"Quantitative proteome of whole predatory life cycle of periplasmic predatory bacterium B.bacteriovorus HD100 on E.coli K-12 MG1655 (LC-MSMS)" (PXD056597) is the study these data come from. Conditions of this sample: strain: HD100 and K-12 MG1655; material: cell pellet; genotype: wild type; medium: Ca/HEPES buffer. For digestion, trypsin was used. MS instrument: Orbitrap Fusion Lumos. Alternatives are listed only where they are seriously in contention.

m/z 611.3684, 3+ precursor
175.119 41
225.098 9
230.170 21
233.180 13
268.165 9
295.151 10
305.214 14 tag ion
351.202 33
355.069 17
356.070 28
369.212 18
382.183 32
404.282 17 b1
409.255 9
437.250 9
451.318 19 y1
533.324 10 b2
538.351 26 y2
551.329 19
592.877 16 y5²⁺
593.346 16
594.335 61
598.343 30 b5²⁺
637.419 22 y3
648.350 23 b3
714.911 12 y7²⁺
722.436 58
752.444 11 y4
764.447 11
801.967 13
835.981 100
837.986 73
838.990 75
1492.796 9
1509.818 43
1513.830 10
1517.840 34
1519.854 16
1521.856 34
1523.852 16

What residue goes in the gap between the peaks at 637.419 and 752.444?
Delta = 115.025; match: aspartate (D) (residue mass 115.027).

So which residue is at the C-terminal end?
K (lysine).

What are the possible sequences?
{"[TMTpro]-VEDK[TMTpro]DVSK[TMTpro]": "99%"}